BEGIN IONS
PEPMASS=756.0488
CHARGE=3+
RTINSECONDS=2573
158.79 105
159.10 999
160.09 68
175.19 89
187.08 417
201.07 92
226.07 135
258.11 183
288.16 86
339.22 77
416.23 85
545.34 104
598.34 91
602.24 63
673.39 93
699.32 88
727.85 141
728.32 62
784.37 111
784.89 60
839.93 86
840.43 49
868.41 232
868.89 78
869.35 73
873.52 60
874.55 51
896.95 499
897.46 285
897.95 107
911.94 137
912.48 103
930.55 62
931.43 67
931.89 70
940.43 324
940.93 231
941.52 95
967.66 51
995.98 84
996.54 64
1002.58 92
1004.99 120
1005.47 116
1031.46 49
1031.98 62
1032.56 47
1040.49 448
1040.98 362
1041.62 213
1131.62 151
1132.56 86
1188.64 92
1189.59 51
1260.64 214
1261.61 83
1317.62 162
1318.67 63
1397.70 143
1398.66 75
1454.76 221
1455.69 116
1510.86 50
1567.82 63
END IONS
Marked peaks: 175.19 [y1 +R], 288.16 [y2 +L], 416.23 [y3 +Q], 545.34 [y4 +E], 673.39 [y5 +K], 873.52 [y7 +SL], 1002.58 [y8 +E], 1131.62 [y9 +E], 1260.64 [y10 +E], 1454.76 [y11 +H(cam)], 727.85 [y11++], 1567.82 [y12 +L], 784.89 [y12++], 896.95 [y14++ +PQ], 598.34 [y14+++], 940.43 [y15++ +S], 1004.99 [y16++ +E], 1040.49 [y17++ +A], 187.08 [b2 +SV], 258.11 [b3 +A], 699.32 [b7], 931.43 [y15-H2O++], 995.98 [y16-H2O++], 1031.46 [y17-H2O++], 159.10 [a2], 1132.56 [y9 isotope], 1261.61 [y10 isotope], 1455.69 [y11 isotope]
Assignment: SVAESPQLH(cam)EEESLKEQLR
Chance of being right: 40%
Other possibilities: SVAESPQLHE(cam)EESLKEQLR [20%]; SVAESPQLHEE(cam)ESLKEQLR [10%]
Same sequence; the site is what is uncertain.

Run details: Digested with trypsin. Fragmented using HCD. Fragment m/z values are accurate only to about 0.5.